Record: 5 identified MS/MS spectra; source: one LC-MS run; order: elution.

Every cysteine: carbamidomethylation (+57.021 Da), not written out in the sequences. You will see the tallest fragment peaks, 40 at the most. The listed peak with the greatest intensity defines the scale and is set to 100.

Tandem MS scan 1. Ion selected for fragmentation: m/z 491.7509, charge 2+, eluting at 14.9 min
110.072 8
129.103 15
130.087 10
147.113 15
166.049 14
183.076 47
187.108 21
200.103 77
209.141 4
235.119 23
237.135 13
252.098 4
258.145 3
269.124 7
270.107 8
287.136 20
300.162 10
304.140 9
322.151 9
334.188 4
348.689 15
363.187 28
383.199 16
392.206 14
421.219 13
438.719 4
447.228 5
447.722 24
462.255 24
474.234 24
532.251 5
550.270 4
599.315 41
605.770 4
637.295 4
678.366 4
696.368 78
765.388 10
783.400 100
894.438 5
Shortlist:
1) AQSPHVSEK, near certain, 99%
Modifications: none
Precursor mass error: -0.7 ppm
Share of listed intensity explained: 91%
Assigned peaks:
y7+ 783.400
y6+ 696.368
b2+ 200.103
b2-NH3+ 183.076
y5+ 599.315
y3+ 363.187
y8-NH3++ 447.722
y4+ 462.255
PH internal 235.119
VS internal 187.108
b3+ 287.136
y7-H2O++ 383.199
y1+ 147.113
y1-H2O+ 129.103
y6++ 348.689
y7++ 392.206
SPHV internal 421.219
HV internal 237.135
y5++ 300.162
y7-H2O+ 765.388
y1-NH3+ 130.087
SPH-H2O internal 304.140
SPH internal 322.151
immonium H 110.072
b3-NH3+ 270.107
b3-H2O+ 269.124
y8-NH3+ 894.438
y8-H2O++ 447.228
HV-CO internal 209.141
PHV internal 334.188
y2-H2O+ 258.145

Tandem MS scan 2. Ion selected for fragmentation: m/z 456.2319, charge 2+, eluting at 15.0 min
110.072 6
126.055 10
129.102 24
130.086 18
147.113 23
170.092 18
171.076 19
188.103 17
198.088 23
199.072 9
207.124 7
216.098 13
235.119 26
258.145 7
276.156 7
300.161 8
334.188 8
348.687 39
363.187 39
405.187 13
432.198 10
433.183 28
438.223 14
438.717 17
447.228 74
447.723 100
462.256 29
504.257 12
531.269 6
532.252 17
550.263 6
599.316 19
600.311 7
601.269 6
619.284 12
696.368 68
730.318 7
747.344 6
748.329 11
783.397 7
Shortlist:
1) QSPHVSEK, near certain, 99%
Modifications: none
Precursor mass error: -1.8 ppm
Share of listed intensity explained: 84%
Assigned peaks:
p-NH3++ 447.723
p-H2O++ 447.228
y6+ 696.368
y6++ 348.687
y3+ 363.187
y4+ 462.256
b4-NH3+ 433.183
PH internal 235.119
y1-H2O+ 129.102
b2-H2O+ 198.088
y1+ 147.113
y5+ 599.316
y1-NH3+ 130.086
b5-NH3+ 532.252
a2+ 188.103
b2+ 216.098
b6-NH3+ 619.284
b7-NH3+ 748.329
b4-H2O+ 432.198
b2-NH3+ 199.072
y5++ 300.161
PHV internal 334.188
PH-CO internal 207.124
y7+ 783.397
y2-H2O+ 258.145
y2+ 276.156
PHVSE internal 550.263
b7-H2O+ 747.344
b5-H2O+ 531.269
immonium H 110.072

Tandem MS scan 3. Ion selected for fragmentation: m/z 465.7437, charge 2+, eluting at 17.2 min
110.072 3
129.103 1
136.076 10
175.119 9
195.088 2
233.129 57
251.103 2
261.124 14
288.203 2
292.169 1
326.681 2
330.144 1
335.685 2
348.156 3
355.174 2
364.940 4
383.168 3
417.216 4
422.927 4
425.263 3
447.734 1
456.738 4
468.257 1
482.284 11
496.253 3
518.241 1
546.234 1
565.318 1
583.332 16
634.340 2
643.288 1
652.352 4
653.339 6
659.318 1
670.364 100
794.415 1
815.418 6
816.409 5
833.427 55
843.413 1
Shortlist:
1) PYSTGHLR, near certain, 99%
Modifications: none
Precursor mass error: +1.0 ppm
Share of listed intensity explained: 92%
Species: Homo sapiens
Assigned peaks:
y6+ 670.364
a2+ 233.129
y7+ 833.427
y5+ 583.332
b2+ 261.124
y4+ 482.284
immonium Y 136.076
y1+ 175.119
y7-H2O+ 815.418
y6-NH3+ 653.339
y6-H2O+ 652.352
p-H2O++ 456.738
y7++ 417.216
STGH internal 383.168
immonium H 110.072
b3+ 348.156
y3+ 425.263
y2+ 288.203
y6-H2O++ 326.681
y6++ 335.685
GH internal 195.088
YS internal 251.103
b3-H2O+ 330.144
y5-H2O+ 565.318
y5++ 292.169
b6+ 643.288

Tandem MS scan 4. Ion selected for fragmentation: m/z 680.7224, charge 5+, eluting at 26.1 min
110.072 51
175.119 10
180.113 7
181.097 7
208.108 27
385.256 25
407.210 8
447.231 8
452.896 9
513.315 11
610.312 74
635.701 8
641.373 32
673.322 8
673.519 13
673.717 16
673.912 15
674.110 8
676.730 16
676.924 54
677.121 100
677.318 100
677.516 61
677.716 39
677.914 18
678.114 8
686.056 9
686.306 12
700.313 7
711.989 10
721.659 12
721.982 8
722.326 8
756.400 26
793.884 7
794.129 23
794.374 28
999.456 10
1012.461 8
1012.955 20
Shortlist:
1) (ac)-PHRRPCLPTAQACTMSHHPAASHDGAQPLR, very likely, 90%
Modifications: acetylation on the N-terminus
Precursor mass error: -8.5 ppm
Share of listed intensity explained: 61%
Species: Homo sapiens
Assigned peaks:
p-H2O^5 677.121
p-NH3^5 677.318
y12++ 610.312
p-NH3^5 isotope 677.516
immonium H 110.072
p-NH3^5 2nd isotope 677.716
y6+ 641.373
y7+ 756.400
y3+ 385.256
p-NH3^5 3rd isotope 677.914
y4+ 513.315
y1+ 175.119
y8++ 447.231
y12+++ 407.210

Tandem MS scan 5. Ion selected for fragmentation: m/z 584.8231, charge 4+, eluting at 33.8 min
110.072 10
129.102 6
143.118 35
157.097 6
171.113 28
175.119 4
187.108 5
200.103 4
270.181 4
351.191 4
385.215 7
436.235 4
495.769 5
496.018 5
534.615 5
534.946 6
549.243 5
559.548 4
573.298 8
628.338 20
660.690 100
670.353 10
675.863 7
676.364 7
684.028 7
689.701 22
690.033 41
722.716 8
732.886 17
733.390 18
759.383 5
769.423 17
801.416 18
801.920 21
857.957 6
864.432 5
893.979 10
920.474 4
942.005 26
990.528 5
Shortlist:
1) AVVSPPALHNALPQQPSRPSNR, very likely, 90%
Modifications: none
Precursor mass error: +5.3 ppm
Share of listed intensity explained: 78%
Species: Homo sapiens
Assigned peaks:
y18+++ 660.690
y19+++ isotope 690.033
a2+ 143.118
b2+ 171.113
y17++ 942.005
y19+++ 689.701
y14++ isotope 801.920
y17+++ 628.338
y13++ isotope 733.390
y14++ 801.416
y13++ 732.886
immonium H 110.072
y20+++ 722.716
y12++ isotope 676.364
y12++ 675.863
y14+++ isotope 534.946
y15++ 857.957
VS internal 187.108
y18++ 990.528
y14+++ 534.615
y1+ 175.119
b3+ 270.181

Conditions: The sample analysed here came from Homo sapiens. These are HCD spectra.